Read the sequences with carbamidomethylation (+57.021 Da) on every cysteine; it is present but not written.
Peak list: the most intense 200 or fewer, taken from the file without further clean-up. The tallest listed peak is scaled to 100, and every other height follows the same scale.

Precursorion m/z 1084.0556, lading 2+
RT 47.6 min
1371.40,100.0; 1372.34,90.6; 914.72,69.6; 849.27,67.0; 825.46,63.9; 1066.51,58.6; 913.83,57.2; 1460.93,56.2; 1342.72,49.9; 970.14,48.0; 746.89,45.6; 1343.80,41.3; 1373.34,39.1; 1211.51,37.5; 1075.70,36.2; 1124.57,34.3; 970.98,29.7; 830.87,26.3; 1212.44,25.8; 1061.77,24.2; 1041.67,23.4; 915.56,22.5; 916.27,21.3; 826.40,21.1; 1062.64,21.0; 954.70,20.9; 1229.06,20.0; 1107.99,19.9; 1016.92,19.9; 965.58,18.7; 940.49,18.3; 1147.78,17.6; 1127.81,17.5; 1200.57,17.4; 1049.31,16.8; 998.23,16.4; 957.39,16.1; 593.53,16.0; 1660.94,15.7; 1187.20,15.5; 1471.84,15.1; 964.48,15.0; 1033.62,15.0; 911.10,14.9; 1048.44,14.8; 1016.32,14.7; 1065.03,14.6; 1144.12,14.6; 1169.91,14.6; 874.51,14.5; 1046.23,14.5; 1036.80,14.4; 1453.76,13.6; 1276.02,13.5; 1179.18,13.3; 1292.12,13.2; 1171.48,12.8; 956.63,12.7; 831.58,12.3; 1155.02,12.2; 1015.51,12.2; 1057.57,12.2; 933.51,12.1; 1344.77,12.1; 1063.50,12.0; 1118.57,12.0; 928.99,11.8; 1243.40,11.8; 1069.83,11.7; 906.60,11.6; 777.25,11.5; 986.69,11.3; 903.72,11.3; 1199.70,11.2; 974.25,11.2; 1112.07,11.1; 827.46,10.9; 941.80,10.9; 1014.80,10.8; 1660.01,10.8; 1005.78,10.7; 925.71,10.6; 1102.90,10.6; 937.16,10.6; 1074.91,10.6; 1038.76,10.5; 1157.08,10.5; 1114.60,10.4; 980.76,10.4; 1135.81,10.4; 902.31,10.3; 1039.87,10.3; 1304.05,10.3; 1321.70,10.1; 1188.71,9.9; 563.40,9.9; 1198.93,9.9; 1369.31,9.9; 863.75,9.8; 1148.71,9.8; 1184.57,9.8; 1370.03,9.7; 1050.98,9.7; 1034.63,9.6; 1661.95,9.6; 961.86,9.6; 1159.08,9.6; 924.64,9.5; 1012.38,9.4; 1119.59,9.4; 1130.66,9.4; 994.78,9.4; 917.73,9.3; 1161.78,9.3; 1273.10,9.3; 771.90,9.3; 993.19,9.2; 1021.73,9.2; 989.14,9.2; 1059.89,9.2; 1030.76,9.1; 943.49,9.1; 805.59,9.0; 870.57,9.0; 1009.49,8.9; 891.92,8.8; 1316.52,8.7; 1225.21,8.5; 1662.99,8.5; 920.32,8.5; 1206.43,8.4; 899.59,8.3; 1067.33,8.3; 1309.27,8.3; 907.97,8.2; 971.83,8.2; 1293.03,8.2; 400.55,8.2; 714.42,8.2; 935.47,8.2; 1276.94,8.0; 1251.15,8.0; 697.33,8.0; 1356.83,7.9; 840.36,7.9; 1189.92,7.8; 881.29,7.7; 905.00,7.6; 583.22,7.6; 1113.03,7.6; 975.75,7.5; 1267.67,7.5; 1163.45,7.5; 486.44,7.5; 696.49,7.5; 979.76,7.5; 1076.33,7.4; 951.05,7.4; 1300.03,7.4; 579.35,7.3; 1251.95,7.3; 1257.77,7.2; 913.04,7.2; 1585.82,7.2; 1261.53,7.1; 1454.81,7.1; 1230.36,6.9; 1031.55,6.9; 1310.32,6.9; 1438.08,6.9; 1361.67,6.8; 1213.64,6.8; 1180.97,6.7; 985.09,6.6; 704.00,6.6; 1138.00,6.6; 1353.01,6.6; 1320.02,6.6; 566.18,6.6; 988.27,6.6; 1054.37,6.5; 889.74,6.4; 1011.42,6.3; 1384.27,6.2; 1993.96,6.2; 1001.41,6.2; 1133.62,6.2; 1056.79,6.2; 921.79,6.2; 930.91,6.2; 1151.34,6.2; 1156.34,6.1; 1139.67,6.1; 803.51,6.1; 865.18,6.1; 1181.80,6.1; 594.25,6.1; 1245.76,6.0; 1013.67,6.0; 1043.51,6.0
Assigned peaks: 583.22 y4, 825.46 y6 +EI, 940.49 y7 +D, 1041.67 y8 +T, 1211.51 y10 +GL, 805.59 y13^2 +RLE, 849.27 y14^2 +S, 913.83 y15^2 +E, 970.14 y16^2 +L, 714.42 b6, 956.63 b8 +LE, 1013.67 b9 +G, 1342.72 b12 +LTD, 1471.84 b13 +E, 697.33 b6-NH3, 1453.76 y12 or b13-H2O, 826.40 y6 13C, 1212.44 y10 13C, 1343.80 b12 13C
Rank 1: VELESRLEGLTDEINFFR, 99%
Molecular formula: C96H151N25O32
Mass error: +0.4 ppm
Share of listed intensity explained: 19%
Bonds covered: 12 of 17
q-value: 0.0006
Protein match: Keratin, type II cytoskeletal 8 (KRT8, A0A5F5PVN6)
Residues: 214-231
Protein's organism: Equus caballus
Neutral mass: 2166.097 Da
Order taken from the database: V1-E2, L7-E8, N15-R18

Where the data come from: Derived from Equus caballus. Proteins were subjected to digestion with trypsin. Recorded on Orbitrap Fusion. Fragments were measured at unit resolution, so match them within 0.5 m/z.